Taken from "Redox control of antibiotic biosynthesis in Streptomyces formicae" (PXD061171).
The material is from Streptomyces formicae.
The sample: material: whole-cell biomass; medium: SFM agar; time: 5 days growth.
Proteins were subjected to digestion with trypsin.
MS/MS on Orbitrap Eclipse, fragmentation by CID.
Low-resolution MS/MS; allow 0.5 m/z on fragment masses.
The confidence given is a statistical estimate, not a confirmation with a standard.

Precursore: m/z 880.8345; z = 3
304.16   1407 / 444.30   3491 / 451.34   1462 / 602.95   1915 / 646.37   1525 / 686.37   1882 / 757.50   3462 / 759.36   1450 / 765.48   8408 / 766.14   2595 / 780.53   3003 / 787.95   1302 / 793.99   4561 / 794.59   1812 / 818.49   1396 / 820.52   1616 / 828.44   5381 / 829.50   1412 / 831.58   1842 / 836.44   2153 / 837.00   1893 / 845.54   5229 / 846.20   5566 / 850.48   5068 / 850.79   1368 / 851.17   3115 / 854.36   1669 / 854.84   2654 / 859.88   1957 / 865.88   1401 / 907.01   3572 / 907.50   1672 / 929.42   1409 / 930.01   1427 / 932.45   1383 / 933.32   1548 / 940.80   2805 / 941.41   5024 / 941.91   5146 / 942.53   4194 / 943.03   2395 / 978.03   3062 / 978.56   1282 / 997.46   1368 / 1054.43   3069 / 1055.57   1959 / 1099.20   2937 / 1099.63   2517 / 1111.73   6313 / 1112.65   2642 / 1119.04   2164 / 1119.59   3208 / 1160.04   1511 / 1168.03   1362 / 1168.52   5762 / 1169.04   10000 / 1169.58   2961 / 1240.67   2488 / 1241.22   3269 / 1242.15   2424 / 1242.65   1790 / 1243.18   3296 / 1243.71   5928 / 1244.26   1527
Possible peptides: {"(tmtpro)-LLRPLAESETDGLLAALEPATR": "very likely, 90%"}
Mods: a TMTpro tag on the N-terminus
Calculated mass: 2639.4819 Da
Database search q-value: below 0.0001
Source protein: SalK (KY5_6336c, A0A291QIP6)
Protein positions: 243-264
Organism: Streptomyces formicae
Measured neutral mass: 2639.482 Da
Residues the ladder does not order: L1-P4, L5-A6, E7-D11, L17-E18, P19-R22
Fragment assignments: 444.30 y4+, 686.37 y6+, 757.50 y7+, 765.48 b11++, 793.99 b12++, 828.44 y8+, 829.50 y8+ iso1, 837.00 y16++, 850.48 b13++, 907.01 b14++, 929.42 y18++, 941.41 y9+, 978.56 b16++, 1099.20 b18++, 1111.73 y11+, 1112.65 y11+ iso1